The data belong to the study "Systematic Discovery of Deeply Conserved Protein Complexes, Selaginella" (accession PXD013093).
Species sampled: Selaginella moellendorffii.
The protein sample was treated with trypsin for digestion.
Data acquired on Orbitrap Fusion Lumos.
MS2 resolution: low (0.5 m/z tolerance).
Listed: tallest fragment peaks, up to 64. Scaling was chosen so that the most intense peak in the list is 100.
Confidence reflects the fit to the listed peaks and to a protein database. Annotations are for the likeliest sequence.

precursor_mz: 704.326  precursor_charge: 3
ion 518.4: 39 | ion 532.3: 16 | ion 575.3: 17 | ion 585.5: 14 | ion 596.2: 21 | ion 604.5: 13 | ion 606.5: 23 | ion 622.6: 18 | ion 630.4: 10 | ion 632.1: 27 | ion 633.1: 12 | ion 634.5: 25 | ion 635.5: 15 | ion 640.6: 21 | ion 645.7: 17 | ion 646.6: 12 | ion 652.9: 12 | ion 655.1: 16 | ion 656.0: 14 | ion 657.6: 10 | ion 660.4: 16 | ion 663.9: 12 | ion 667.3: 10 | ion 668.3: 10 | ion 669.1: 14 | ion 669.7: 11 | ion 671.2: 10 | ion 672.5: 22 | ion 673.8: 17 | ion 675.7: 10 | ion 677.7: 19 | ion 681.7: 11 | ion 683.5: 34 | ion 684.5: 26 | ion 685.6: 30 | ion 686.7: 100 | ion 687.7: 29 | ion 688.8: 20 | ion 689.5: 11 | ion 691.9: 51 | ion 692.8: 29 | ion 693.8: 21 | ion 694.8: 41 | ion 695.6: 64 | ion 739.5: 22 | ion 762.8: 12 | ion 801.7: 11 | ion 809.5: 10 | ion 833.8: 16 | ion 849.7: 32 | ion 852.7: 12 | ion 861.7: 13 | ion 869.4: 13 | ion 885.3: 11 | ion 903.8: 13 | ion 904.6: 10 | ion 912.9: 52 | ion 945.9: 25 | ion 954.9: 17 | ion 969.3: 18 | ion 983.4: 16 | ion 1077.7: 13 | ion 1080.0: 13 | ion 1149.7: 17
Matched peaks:
634.5,y_6
849.7,y_8 +SQ
668.3,y_12^2
575.3,b_11^2
632.1,b_12^2 +L
739.5,b_14^2 +SQ
861.7,b_16^2 +DE
Possible identities:
  SSISADSKDEELSQDESVGK - very strong, 99%
PTMs: none
Calculated mass: 2109.9550 Da
Share of listed intensity explained: 11%
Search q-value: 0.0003
Precursor neutral mass: 2109.956 Da
Order taken from the database: S1-K8, D9-E11, S13-Q14, D15-E16, S17-K20